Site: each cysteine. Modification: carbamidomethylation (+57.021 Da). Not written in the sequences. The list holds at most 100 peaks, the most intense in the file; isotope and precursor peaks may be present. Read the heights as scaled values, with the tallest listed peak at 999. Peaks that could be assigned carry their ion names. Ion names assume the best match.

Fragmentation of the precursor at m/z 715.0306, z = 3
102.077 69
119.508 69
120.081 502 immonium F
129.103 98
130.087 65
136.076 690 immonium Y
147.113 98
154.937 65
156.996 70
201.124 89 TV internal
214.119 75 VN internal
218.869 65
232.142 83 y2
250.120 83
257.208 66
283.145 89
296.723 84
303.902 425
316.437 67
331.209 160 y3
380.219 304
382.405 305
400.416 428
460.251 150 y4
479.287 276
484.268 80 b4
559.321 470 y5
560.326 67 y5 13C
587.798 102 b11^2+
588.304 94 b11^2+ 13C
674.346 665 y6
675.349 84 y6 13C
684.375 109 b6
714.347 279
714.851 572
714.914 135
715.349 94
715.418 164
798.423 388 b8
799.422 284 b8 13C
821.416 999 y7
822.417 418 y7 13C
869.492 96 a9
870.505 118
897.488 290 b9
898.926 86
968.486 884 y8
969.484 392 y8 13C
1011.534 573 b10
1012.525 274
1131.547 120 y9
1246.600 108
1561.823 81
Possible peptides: {"ARQQTVGGVNYFFDVEVGR at M+1": "90%"}
PTMs: none
Protein: Cystatin-SN (CST1, P01037)
Organism: Homo sapiens
Observed mass: 2142.070 Da (M+1 peak)
Order not fixed by the main ion series: A1-Q4, T5-V6, G18-R19

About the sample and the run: Biological source: Homo sapiens. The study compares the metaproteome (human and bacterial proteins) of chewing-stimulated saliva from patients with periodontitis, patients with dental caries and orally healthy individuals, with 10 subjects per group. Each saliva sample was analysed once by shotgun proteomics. The sample: material: stimulated saliva; extract: LysC and trypsin digest; method: nano-LC C18 reversed phase, Q Exactive HF, top12 DDA HCD. Protease: trypsin. Fragmentation method: HCD.